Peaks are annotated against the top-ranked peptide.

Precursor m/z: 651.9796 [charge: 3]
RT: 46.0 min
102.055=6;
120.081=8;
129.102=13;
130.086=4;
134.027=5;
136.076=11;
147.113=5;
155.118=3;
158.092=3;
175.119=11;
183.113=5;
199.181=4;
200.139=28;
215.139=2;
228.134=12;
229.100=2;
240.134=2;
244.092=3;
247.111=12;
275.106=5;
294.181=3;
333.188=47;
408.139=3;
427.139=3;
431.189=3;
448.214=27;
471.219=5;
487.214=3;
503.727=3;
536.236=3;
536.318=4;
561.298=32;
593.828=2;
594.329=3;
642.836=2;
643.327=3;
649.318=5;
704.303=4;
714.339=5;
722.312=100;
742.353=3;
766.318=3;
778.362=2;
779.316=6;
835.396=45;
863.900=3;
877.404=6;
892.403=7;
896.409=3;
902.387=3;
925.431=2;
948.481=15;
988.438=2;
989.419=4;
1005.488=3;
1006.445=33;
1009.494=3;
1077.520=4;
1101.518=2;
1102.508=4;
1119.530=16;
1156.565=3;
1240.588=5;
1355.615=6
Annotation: -
Interpretation: no confident match
Observed mass: 1952.917 Da

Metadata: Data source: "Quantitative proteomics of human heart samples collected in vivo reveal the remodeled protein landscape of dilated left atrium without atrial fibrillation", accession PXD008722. Source species: Homo sapiens. Experimental condition: material: right atrium biopsy; clinical group: mitral valve regurgitation; fraction: 11. Peptides were generated by digestion with trypsin. How were the spectra acquired? On Q Exactive, using HCD.